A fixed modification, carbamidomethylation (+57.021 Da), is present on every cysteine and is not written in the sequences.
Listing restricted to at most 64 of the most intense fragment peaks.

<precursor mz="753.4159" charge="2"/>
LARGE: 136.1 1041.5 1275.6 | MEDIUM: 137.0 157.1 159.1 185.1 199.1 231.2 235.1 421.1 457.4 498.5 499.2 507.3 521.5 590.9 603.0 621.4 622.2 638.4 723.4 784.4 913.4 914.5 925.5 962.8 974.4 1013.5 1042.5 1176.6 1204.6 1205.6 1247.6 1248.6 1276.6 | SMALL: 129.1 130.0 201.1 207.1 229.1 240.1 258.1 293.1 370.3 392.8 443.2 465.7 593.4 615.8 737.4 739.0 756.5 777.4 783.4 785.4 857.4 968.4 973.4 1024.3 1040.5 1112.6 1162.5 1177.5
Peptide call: IR(+10.01)DLLYEQYAIV - 0.99
Modified residues: a heavy SILAC label on R2; Molecular formula: C64[13C]6H110N12[15N]4O20; Matched intensity: 60%
Peaks accounted for: y2 = 231.2; b5 = 621.4; b6 = 784.4; b6^2 = 392.8; b7 = 913.4; b7^2 = 457.4; b8 = 1041.5; b8^2 = 521.5; b9 = 1204.6; b10 = 1275.6; b10^2 = 638.4; a6 = 756.5; a9 = 1176.6; a10 = 1247.6; a5 or y5 = 593.4; imm. Y = 136.1; b5 M+1 = 622.2; b6 M+1 = 785.4; b7 M+1 = 914.5; b8 M+1 = 1042.5; b9 M+1 = 1205.6; b10 M+1 = 1276.6

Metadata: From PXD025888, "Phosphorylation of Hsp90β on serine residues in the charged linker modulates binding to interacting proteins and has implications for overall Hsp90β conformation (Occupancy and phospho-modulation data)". This sample is of Homo sapiens origin. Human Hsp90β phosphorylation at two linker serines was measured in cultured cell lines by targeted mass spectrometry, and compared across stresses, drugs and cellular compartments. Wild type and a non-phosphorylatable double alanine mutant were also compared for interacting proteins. Spectra from Orbitrap Fusion. The fragment scans are low resolution (about ±0.5 m/z).